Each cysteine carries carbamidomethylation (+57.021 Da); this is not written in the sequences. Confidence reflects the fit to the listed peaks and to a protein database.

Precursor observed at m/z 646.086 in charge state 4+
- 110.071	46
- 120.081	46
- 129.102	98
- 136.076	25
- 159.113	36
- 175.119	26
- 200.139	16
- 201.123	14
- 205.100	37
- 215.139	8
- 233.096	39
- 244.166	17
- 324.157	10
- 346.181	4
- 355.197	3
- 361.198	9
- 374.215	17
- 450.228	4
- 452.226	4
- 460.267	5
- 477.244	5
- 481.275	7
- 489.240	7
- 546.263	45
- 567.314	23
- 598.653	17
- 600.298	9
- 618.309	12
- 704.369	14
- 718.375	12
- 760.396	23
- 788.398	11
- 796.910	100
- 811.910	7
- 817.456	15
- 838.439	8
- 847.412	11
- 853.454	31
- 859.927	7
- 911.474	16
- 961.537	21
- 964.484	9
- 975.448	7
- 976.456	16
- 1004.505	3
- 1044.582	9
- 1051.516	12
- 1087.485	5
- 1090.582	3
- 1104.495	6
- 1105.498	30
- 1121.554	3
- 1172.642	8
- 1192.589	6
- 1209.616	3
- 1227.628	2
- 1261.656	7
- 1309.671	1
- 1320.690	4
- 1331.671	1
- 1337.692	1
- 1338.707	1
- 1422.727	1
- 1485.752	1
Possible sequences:
  AKHDQQFHSLKPISGFITGDQAR: 0.99
PTMs: none
Formula: C114H177N35O34
Calculated monoisotopic mass: 2580.3197 Da
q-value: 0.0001
Protein: Intersectin-1 (ITSN1, Q15811)
Residues: 23-45
Organism: Homo sapiens
Precursor neutral mass: 2580.315 Da
Assignments: 110.07 Imm-H; 120.08 Imm-F; 175.12 y1; 200.14 b2; 324.16 y6^2; 355.20 internal PISG; 374.22 y3; 452.23 b4; 489.24 y4; 546.26 y5; 760.40 y7; 911.47 b16^2; 964.48 y9; 975.45 b8-NH3; 1051.52 y10; 1192.59 b10; 1261.66 y12; 1320.69 b11

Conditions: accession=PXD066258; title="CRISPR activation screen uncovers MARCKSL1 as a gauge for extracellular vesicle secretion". This sample is of Homo sapiens origin. Proteolysis was carried out with trypsin. MS2 fragmentation method: HCD.